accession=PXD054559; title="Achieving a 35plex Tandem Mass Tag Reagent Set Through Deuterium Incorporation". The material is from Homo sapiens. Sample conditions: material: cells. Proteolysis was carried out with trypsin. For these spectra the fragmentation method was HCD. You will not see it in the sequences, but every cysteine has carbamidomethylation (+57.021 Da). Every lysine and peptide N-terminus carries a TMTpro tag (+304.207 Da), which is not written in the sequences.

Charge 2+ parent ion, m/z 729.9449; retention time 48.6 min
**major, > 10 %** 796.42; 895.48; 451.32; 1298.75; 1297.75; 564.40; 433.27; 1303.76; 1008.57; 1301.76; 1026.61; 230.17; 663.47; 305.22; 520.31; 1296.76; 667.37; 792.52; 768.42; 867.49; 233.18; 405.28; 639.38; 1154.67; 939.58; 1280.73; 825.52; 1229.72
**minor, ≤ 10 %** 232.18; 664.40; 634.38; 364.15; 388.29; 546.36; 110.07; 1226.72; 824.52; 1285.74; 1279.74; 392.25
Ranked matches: {"QSFEVLK": "99%"}
Precursor error: +0.9 ppm; Protein match: Ribosomal RNA processing protein 1 homolog B (RRP1B, Q14684); Protein positions: 127-133; Protein's organism: Homo sapiens; Residues whose order the peaks leave open: none
Explained peaks: [(305.22, "whole tag"), (364.15, "SFE internal"), (405.28, "a(1)"), (433.27, "b(1)"), (451.32, "y(1)"), (520.31, "b(2)"), (564.40, "y(2)"), (639.38, "a(3)"), (663.47, "y(3)"), (667.37, "b(3)"), (768.42, "a(4)"), (792.52, "y(4)"), (796.42, "b(4)"), (867.49, "a(5)"), (895.48, "b(5)"), (939.58, "y(5)"), (1008.57, "b(6)"), (1026.61, "y(6)")]